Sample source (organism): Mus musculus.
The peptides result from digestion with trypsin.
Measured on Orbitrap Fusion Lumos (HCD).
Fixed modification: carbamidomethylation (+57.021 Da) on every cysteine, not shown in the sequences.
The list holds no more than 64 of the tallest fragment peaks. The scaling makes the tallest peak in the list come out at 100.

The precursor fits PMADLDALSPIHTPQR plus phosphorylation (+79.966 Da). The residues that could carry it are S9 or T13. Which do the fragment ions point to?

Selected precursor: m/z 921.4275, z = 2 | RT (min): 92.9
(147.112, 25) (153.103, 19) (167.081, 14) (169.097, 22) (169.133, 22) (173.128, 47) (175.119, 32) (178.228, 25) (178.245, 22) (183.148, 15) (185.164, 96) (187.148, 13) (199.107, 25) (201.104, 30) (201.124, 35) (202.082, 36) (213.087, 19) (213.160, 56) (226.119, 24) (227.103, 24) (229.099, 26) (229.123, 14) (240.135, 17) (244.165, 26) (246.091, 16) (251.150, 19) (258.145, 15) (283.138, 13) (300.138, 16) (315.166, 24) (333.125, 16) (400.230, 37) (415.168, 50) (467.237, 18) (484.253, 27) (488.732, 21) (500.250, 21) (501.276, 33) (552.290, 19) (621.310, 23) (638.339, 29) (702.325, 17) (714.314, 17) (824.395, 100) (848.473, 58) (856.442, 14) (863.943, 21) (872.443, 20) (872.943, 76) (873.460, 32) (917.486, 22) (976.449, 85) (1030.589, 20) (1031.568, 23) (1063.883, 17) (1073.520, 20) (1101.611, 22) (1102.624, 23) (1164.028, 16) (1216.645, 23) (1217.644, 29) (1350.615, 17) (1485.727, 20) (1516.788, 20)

Position of the modification: S9. Written out: PMADLDALS(+79.97)PIHTPQR. For y4 at 501.276, y5 at 638.339 and y7 at 848.473, S9 gives a match and placement on T13 gives none.

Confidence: 0.90
Peak annotations: 175.119 -> y1, 201.104 -> a2, 229.099 -> b2, 300.138 -> b3, 400.230 -> y3, 415.168 -> b4, 484.253 -> y4-NH3, 501.276 -> y4, 621.310 -> y5-NH3, 638.339 -> y5, 714.314 -> b7, 848.473 -> y7, 872.443 -> parent-H3PO4++, 917.486 -> y8-H3PO4, 1030.589 -> y9-H3PO4, 1101.611 -> y10-H3PO4, 1102.624 -> y10-H3PO4 13C, 1216.645 -> y11-H3PO4, 1217.644 -> y11-H3PO4 13C